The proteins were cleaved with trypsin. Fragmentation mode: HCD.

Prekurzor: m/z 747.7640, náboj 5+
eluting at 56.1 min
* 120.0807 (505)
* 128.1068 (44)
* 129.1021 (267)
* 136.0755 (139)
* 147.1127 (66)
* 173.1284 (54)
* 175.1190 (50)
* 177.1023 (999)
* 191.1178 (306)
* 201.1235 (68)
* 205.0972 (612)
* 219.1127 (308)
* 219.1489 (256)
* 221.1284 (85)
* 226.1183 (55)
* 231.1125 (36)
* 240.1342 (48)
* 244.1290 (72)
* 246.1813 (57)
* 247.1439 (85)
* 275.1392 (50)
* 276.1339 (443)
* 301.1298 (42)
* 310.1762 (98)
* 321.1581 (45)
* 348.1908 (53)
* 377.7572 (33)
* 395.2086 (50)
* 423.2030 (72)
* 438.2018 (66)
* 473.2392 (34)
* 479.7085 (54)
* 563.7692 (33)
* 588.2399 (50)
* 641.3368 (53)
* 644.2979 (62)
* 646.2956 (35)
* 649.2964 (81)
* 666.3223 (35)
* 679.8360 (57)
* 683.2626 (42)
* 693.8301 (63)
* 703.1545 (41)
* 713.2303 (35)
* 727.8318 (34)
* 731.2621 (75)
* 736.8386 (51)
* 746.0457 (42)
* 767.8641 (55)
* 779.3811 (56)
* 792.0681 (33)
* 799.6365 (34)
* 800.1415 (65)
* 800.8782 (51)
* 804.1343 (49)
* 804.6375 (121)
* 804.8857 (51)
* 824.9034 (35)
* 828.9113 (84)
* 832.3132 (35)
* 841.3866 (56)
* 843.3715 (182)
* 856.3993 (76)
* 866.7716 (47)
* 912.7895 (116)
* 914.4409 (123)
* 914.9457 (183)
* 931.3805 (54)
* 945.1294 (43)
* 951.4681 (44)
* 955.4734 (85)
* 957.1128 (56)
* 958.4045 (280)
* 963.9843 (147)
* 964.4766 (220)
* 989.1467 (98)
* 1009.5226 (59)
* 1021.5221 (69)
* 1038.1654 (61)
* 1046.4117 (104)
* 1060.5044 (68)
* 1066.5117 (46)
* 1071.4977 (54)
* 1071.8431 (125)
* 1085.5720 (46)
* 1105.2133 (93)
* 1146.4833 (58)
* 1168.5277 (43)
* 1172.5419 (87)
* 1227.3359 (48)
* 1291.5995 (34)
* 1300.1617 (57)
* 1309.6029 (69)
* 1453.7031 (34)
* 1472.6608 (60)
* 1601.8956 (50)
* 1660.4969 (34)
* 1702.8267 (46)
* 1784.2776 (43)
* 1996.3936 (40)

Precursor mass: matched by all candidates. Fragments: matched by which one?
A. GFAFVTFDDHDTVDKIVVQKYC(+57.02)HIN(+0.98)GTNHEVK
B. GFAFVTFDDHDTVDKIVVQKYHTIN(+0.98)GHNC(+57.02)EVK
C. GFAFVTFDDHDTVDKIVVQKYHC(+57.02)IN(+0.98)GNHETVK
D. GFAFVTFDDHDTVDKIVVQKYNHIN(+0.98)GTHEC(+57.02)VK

B fits best. Matched b and y ions stand at 15 for A, 21 for B, 16 for C and 15 for D.

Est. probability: 0.99
Labelled peaks:
177.1023: a2
205.0972: b2
120.0807: F immonium
276.1339: b3
219.1127: int. FA
191.1178: int. FA-CO
958.4045: y8
129.1021: y1-H2O
219.1489: int. FV-CO
914.9457: y15++ 13C
843.3715: y7
963.9843: y16++
136.0755: Y immonium
1071.8431: y27+++
914.4409: y15++
989.1467: y25+++
1172.5419: y10
247.1439: int. FV
955.4734: y16-NH3++
649.2964: y5
856.3993: y14-NH3++
244.1290: int. DK
423.2030: b4
1309.6029: y11
201.1235: int. VT
147.1127: y1
1038.1654: y26+++
1472.6608: y12
246.1813: y2
479.7085: y8++
1071.4977: y9
173.1284: int. VT-CO
348.1908: int. FVT
736.8386: y12++
800.8782: y13++
395.2086: a4
866.7716: y22+++
301.1298: int. YH
646.2956: y11-H2O++
727.8318: y12-H2O++
1291.5995: y11-H2O